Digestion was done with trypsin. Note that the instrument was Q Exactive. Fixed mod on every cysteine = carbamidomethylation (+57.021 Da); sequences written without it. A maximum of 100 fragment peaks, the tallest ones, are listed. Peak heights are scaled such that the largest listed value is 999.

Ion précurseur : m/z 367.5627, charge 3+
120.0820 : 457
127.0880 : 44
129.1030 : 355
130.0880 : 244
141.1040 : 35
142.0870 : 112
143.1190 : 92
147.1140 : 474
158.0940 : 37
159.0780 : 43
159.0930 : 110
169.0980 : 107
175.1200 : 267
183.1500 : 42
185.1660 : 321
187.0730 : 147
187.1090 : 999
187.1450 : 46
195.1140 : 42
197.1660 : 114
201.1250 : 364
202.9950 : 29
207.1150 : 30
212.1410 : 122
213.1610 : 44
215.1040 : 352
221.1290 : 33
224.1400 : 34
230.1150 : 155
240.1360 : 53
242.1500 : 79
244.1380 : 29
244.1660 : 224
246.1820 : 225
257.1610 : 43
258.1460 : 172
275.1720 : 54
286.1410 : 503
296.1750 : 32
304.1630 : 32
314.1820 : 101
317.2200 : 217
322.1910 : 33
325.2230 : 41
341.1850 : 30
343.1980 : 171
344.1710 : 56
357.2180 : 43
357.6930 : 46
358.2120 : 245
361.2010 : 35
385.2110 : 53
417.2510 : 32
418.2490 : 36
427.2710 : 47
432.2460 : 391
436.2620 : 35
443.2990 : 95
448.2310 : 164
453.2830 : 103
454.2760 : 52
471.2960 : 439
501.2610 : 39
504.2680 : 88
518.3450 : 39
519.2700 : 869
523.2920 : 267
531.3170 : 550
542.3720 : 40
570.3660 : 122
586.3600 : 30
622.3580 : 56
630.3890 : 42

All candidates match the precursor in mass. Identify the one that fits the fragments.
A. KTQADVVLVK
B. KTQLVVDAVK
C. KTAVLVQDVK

B

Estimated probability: 99%
Peak labels:
| m/z | ion |
|---|---|
| 147.1140 | y1+ |
| 246.1820 | y2+ |
| 317.2200 | y3+ |
| 432.2460 | y4+ |
| 531.3170 | y5+ |
| 630.3890 | y6+ |
| 436.2620 | y8++ |
| 358.2120 | b3+ |
| 471.2960 | b4+ |
| 570.3660 | b5+ |
| 129.1030 | y1-H2O+ |
| 130.0880 | y1-NH3+ |
| 257.1610 | y5-H2O++ |
| 427.2710 | y8-H2O++ |
| 212.1410 | b2-H2O+ |
| 341.1850 | b3-NH3+ |
| 453.2830 | b4-H2O+ |
| 454.2760 | b4-NH3+ |
| 443.2990 | a4+ |
| 542.3720 | a5+ |
| 286.1410 | int(VDA) |
| 343.1980 | int(TQL) |
| 385.2110 | int(VVDA) |